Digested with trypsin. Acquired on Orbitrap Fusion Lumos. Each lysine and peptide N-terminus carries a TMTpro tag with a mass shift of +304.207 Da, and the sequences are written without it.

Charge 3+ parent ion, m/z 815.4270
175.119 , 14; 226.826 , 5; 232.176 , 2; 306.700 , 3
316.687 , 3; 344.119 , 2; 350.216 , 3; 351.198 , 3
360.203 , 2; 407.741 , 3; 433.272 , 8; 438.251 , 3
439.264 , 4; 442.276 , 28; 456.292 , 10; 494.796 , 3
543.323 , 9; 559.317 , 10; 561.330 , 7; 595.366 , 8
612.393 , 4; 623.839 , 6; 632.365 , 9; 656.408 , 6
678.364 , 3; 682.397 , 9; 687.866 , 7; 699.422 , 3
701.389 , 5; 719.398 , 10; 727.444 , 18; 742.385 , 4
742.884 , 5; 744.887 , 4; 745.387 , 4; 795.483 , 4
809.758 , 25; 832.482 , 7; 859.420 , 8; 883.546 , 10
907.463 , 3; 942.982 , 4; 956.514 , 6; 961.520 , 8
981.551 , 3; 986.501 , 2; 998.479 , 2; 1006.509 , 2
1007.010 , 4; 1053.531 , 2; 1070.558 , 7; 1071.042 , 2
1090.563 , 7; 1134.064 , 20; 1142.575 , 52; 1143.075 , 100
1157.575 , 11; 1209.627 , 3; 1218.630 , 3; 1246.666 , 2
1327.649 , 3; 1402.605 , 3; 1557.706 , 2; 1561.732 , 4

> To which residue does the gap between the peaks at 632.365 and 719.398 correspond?
The spacing of 87.033 matches serine (S), whose residue mass is 87.032.

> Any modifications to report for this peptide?
No modifications to list.

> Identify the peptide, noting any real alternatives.
QQASLEEQNNDALSPAIRR
Chance of being right: 90%

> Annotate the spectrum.
442.28 -> y8^2; 809.76 -> precursor-NH3^3; 175.12 -> y1; 719.40 -> b4; 883.55 -> y8; 632.37 -> b3; 543.32 -> b2-H2O; 682.40 -> y6-NH3; 433.27 -> b1; 961.52 -> b6; 595.37 -> y5-NH3; 561.33 -> b2; 832.48 -> b5; 1090.56 -> b7; 742.88 -> y13^2 13C; 701.39 -> b4-H2O; 612.39 -> y5; 742.39 -> y13^2; 1561.73 -> b11; 1007.01 -> y18^2 13C; 795.48 -> y7-NH3; 350.22 -> y6^2; 699.42 -> y6; 306.70 -> y5^2; 1209.63 -> y11-NH3; 1218.63 -> b8; 981.55 -> y9-NH3; 1006.51 -> y18^2; 344.12 -> int(NND)